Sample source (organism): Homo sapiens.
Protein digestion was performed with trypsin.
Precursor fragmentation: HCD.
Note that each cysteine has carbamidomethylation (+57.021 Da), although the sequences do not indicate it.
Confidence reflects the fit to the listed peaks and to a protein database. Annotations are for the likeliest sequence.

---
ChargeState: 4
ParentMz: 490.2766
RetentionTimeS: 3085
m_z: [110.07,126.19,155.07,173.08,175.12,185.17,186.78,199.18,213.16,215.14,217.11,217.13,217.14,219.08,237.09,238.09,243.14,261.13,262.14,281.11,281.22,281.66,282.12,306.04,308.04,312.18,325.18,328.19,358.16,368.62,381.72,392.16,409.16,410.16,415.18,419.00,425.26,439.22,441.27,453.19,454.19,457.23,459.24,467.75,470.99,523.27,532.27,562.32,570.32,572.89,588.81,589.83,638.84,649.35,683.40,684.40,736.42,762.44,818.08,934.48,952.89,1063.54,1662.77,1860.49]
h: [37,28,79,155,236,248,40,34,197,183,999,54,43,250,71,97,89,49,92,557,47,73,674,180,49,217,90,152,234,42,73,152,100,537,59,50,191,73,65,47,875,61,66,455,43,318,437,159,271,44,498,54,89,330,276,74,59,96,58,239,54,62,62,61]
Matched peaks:
- y1, 175.12
- y2, 312.18
- y3, 425.26
- y4, 562.32
- y4++, 281.66
- y5, 649.35
- y5++, 325.18
- y6, 762.44
- y6++, 381.72
- y8, 934.48
- y8++, 467.75
- y9, 1063.54
- y9++, 532.27
- y10++, 588.81
- b2, 213.16
- b5, 570.32
- b6, 683.40
- y8-NH3++, 459.24
- y9-H2O++, 523.27
- a2, 185.17
- int IQ[Deamidated]-CO, 215.14
- int IQ[Deamidated], 243.14
- int DLV, 328.19
- int IQ[Deamidated]D, 358.16
- int DLVL, 441.27
- int Q[Deamidated]DLV, 457.23
- immonium H, 110.07
Peptide matches:
1. VLIQ[Deamidated]DLVLEGDLSHIHR	very strong
Formula: C87H144N24O27; Theoretical neutral mass: 1957.0633 Da; Intensity explained: 47%; Backbone bonds with an ion: 12 of 16; Protein: Protection of telomeres protein 1 (POT1, Q9NUX5); Order not fixed by the main ion series: V1-L2, I3-D5, G10-D11